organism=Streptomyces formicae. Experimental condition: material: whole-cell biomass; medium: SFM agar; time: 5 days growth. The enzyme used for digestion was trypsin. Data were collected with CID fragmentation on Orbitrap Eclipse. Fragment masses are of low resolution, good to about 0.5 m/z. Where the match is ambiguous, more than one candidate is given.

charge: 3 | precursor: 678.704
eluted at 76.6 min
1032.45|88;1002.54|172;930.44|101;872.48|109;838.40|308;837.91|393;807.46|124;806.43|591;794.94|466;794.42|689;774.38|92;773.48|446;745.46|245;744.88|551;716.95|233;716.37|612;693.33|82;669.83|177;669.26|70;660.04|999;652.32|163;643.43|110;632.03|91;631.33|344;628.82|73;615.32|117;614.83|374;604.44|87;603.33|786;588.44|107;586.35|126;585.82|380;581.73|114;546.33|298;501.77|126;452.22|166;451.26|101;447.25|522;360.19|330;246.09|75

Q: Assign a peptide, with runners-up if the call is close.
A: (+304.21)-ATTDLPVC(+57.02)VGLGVSNAR
Confidence: 99%
Also possible: none in contention

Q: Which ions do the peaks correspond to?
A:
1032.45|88 [y10+];1002.54|172 [b7+];930.44|101 [b16++];872.48|109 [y9+];838.40|308 [?];837.91|393 [b14++];807.46|124 [b5+ isotope];806.43|591 [b5+];794.94|466 [?];794.42|689 [b13++];774.38|92 [y8+ isotope];773.48|446 [y8+];745.46|245 [?];744.88|551 [b12++];716.95|233 [?];716.37|612 [y7+];693.33|82 [b4+];669.83|177 [?];669.26|70 [?];660.04|999 [b10++];652.32|163 [?];643.43|110 [?];632.03|91 [?];631.33|344 [b9++];628.82|73 [?];615.32|117 [?];614.83|374 [y12++];604.44|87 [y6+ isotope];603.33|786 [y6+];588.44|107 [?];586.35|126 [y6-NH3+];585.82|380 [?];581.73|114 [b8++];546.33|298 [y5+];501.77|126 [b7++];452.22|166 [b6++];451.26|101 [?];447.25|522 [y4+];360.19|330 [y3+];246.09|75 [y2+]

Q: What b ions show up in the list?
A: b4, b5, b6, b7, b8, b9, b10, b12, b13, b14 and b16.